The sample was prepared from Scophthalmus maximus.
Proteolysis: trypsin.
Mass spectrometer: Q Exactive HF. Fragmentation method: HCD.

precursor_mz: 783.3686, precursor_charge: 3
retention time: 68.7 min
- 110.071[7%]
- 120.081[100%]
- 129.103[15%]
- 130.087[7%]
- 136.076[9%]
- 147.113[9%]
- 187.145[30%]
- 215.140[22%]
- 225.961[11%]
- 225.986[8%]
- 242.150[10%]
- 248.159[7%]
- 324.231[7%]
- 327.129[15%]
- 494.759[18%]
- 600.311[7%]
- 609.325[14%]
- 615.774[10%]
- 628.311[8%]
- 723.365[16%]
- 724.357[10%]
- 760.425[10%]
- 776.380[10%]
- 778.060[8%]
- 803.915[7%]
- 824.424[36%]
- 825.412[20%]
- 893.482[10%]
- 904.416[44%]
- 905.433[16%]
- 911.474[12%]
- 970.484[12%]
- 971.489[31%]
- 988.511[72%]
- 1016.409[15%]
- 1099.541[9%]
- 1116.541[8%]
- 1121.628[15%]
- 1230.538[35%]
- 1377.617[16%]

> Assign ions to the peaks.
147.113 [y1] | 248.159 [y2] | 609.325 [y5] | 723.365 [y6] | 824.424 [y7] | 971.489 [y8] | 215.140 [b2] | 628.311 [b5] | 904.416 [b7] | 1230.538 [b10] | 615.774 [b10++] | 1377.617 [b11] | 129.103 [y1-H2O] | 130.087 [y1-NH3] | 187.145 [a2] | 600.311 [a5] | 327.129 [int. PND] | 110.071 [imm. H] | 120.081 [imm. F]

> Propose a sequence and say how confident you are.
{"TLEFHFEPNDFFTNTM[+15.9949]LTK": "confident, 99%"}

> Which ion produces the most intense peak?
The signal at m/z 120.081 corresponds to imm. F, namely the immonium ion of phenylalanine.